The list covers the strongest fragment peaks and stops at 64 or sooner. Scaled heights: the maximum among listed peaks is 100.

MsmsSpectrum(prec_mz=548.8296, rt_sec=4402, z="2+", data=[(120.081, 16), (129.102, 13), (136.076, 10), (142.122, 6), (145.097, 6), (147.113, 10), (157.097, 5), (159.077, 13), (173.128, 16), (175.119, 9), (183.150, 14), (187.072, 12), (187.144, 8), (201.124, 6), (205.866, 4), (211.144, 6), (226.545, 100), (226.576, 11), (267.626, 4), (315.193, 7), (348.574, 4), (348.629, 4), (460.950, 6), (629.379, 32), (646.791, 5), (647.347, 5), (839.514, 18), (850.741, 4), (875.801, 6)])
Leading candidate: VGTPLPFLPR (0.90)
Elemental formula: C53H85N13O12
Bond coverage: 4 of 9
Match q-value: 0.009
Source protein: Copper transport protein (FOMPIDRAFT_1113205, S8EK42)
Location: 103-112
Observed mass: 1095.645 Da
Order taken from the database: V1-G2, P4-L5, P6-P9
Peak identities:
629.38: y5
839.51: y7
120.08: immonium F
129.10: a2
175.12: y1
315.19: y5^2
157.10: b2

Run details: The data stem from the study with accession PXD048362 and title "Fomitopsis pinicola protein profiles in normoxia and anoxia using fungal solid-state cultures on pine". The sample material stems from Fomitopsis pinicola. Protein cleavage by trypsin. MS instrument: Orbitrap Exploris 480.